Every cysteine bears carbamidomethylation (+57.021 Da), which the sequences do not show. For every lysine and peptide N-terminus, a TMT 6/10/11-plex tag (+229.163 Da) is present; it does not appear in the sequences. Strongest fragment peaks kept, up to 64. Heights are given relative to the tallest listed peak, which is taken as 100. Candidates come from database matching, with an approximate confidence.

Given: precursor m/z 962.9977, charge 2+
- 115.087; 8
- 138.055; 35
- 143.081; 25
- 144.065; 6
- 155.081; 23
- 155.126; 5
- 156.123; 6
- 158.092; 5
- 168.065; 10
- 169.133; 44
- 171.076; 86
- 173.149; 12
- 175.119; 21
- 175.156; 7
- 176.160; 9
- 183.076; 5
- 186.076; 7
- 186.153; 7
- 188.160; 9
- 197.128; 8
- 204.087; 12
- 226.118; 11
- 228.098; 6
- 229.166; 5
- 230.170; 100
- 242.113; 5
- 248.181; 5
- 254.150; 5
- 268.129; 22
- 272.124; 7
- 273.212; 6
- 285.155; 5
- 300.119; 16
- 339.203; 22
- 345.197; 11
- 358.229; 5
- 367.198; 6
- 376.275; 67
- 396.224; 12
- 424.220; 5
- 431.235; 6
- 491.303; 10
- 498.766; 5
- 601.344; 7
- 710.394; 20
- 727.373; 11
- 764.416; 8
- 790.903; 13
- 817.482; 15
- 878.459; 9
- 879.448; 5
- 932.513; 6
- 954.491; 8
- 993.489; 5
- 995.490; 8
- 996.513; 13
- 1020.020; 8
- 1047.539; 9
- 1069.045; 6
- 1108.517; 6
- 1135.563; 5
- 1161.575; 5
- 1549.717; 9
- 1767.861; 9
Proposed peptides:
1) DKDN(deam)DNCLDK - near certain
Modified residues: deamidation on N4 | Calculated monoisotopic mass: 1923.9816 Da | Backbone bonds with an ion: 7 of 9 | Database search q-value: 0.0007 | Organism: Homo sapiens
Fragment matches: 230.17 -> tag ion, 376.28 -> y1, 817.48 -> b3, 790.90 -> y9 2+, 345.20 -> b1, 491.30 -> y2, 1047.54 -> b5, 1549.72 -> b9, 878.46 -> y5, 954.49 -> prec-NH3 2+, 764.42 -> y4, 1108.52 -> y7, 932.51 -> b4, 1161.58 -> b6, 993.49 -> y6

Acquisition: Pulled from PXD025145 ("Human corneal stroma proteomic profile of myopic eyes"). The sample comes from Homo sapiens. Sample conditions: run type: fraction series; material: corneal stroma tissue (surgical lenticule); clinical group: myopia; tmt channels: low myopia (3 pools) and high myopia (3 pools); fraction: fraction 2. Proteins were cut into peptides with trypsin. Acquisition: HCD on Q Exactive.